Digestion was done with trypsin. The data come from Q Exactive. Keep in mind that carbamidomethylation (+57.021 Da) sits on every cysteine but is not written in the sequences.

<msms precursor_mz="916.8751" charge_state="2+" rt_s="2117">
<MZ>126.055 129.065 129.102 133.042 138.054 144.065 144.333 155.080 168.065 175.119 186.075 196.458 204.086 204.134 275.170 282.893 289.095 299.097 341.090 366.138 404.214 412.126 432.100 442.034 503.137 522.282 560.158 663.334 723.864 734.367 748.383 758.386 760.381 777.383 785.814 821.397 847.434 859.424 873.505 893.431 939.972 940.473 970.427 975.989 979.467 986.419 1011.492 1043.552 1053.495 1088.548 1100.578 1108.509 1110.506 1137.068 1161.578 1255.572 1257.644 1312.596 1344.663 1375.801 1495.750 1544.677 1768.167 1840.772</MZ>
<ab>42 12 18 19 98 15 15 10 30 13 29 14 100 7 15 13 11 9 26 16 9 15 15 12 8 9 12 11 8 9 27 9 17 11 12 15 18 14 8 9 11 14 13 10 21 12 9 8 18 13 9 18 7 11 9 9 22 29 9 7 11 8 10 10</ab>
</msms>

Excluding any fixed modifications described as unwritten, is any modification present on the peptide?
No, nothing to report.

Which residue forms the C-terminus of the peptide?
K, that is, lysine.

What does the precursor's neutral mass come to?
1831.736 Da, calculated as (m/z − 1.00728) × 2.

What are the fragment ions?
275.17 (y2 +QK), 404.21 (y3 +E), 663.33 (y6 +STA), 734.37 (y7 +A), 821.40 (y8 +S), 979.47 (y10 +SA), 1108.51 (y11 +E), 1255.57 (y12 +F), 1312.60 (y13 +G), 129.10 (y1-H2O), 432.10 (b3-H2O), 503.14 (b4-H2O), 560.16 (b5-H2O), 133.04 (Imm-C(cam))

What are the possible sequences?
ECCAGFESASASTAEQK - firm